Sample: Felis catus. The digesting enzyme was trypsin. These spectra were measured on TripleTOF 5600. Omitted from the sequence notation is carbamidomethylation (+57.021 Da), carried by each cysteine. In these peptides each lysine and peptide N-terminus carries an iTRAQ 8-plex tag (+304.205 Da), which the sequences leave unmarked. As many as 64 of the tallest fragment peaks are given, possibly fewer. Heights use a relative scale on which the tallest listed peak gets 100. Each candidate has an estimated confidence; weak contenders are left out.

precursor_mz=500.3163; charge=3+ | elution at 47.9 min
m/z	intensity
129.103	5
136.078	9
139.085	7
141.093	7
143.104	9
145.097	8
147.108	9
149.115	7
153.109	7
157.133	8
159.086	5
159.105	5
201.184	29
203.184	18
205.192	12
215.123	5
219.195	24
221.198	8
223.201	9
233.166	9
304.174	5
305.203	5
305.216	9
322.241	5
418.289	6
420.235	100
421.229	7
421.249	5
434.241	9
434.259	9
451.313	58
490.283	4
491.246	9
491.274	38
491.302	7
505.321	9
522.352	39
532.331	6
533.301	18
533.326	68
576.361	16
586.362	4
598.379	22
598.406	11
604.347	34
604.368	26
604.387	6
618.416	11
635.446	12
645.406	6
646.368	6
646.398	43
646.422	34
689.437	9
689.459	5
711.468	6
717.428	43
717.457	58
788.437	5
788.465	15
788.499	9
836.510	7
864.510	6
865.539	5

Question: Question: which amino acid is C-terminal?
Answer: It is lysine (K).

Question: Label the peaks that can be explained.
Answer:
b1	420.235
b2	533.326
b4	717.457
y1	451.313
b3	646.398
y2	522.352
y3	635.446
a3	618.416
a2	505.321
y5-NH3	836.510
b5	864.510

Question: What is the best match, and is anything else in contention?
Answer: DILAFLAK
Reliability: 0.99

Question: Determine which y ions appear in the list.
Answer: y1, y2 and y3.

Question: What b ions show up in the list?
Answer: b1, b2, b3, b4 and b5.

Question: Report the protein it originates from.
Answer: ABC transporter domain-containing protein (ABCA1, A0ABI7WSP6), residues 462 to 469.